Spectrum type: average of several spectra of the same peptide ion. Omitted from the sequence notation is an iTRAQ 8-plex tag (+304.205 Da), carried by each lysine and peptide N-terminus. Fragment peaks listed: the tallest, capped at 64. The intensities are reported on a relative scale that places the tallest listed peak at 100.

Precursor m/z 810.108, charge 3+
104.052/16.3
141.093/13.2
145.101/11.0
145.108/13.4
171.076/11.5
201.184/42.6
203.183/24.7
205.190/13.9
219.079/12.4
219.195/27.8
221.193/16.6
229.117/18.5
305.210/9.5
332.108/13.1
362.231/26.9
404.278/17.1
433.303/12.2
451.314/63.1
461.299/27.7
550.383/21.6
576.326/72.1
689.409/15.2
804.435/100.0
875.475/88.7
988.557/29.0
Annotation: 104.052: Imm-M, 219.079: internal MS, 229.117: internal DL, 305.210: whole tag, 332.108: internal TDD, 362.231: b1, 433.303: a2, 451.314: y1, 461.299: b2, 550.383: y2, 576.326: b3, 689.409: b4, 804.435: b5, 875.475: b6, 988.557: b7
Putative peptide: GVDLDALLDMSTDDLVK
Conf.: 99%
Lower-ranked matches: none close
Share of listed intensity explained: 73% | Bond coverage: 9 of 16 | Order not fixed by the main ion series: L8-L15

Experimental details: This one is from Arabidopsis thaliana. Peptides were fragmented with HCD.